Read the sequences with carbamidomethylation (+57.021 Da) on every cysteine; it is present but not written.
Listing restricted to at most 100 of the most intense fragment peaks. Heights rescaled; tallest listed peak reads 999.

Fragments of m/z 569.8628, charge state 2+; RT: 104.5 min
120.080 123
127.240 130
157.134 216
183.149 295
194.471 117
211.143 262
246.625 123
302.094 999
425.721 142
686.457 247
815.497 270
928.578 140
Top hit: IPELVAKLQK, probability 60% / anything else, probability 40%
Measured neutral mass: 1137.711 Da
Assignments: 183.149 a2 | 211.143 b2 | 686.457 y6 | 928.578 y8

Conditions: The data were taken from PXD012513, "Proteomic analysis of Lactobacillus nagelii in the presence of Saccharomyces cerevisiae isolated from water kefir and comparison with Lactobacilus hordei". Recorded for this sample: organism: Liquorilactobacillus hordei; strain: TMW 1.1822; material: whole culture cells; treatment: none (single culture); time: 10 hour; medium: water kefir medium. Enzyme used for proteolysis: trypsin. The peptide ions were fragmented by HCD; the mass spectrometer was Q Exactive HF.